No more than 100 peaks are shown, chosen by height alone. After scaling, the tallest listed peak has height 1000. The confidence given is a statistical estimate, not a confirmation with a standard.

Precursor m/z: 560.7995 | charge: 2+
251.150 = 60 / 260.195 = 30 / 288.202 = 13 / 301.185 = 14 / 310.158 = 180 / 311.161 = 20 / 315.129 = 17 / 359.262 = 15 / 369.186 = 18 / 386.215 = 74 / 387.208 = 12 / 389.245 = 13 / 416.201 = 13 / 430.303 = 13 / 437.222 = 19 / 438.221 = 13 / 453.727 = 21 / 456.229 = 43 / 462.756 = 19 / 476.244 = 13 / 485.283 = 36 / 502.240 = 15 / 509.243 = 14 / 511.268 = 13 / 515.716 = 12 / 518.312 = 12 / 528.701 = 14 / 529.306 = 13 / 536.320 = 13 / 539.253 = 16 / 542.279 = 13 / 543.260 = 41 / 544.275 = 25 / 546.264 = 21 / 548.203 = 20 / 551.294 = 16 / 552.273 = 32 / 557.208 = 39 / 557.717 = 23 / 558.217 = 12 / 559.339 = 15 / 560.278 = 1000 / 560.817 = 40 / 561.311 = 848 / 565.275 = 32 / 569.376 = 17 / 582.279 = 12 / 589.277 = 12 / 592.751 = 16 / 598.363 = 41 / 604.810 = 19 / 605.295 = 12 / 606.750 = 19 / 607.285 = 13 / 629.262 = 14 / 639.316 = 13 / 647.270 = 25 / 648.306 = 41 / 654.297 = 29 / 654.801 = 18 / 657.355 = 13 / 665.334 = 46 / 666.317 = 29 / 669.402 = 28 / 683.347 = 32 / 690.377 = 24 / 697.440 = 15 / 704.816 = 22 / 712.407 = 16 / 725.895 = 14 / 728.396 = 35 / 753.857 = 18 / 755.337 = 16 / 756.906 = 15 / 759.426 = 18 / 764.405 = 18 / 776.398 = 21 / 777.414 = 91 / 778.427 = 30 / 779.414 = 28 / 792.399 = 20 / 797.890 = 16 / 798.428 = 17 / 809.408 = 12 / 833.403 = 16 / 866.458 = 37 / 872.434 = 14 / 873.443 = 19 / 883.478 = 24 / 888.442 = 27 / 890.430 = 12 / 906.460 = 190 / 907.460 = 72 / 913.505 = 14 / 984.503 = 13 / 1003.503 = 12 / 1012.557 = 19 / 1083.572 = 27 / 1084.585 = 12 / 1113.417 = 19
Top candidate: TLESMEAVIK
P(correct): 99%
Mods: none
Formula: C48H85N11O17S
Error: -0.1 ppm
Share of listed intensity explained: 12%
Cleavages seen: 6 of 9
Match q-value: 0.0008
Precursor neutral mass: 1119.584 Da
Marked peaks:
260.195: y2
359.262: y3
430.303: y4
453.727: y8++
552.273: p-NH3++
690.377: y6
777.414: y7
888.442: y8-H2O
906.460: y8
907.460: y8 M+1

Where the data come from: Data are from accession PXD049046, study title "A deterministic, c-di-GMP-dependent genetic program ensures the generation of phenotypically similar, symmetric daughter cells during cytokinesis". Sampled organism(s): Myxococcus xanthus. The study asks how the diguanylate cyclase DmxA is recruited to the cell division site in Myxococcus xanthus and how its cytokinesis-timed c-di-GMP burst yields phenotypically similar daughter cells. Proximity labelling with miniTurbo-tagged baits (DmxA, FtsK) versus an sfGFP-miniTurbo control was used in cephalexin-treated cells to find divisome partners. Sample details: material: cells; treatment: biotin 100 µM and cephalexin 35 µg/ml; time: 4 h; medium: 1% CTT liquid medium; extract: streptavidin enrichment of biotinylated proteins, on-bead tryptic digest. Digestion: trypsin. These are HCD spectra acquired on Orbitrap Exploris 480.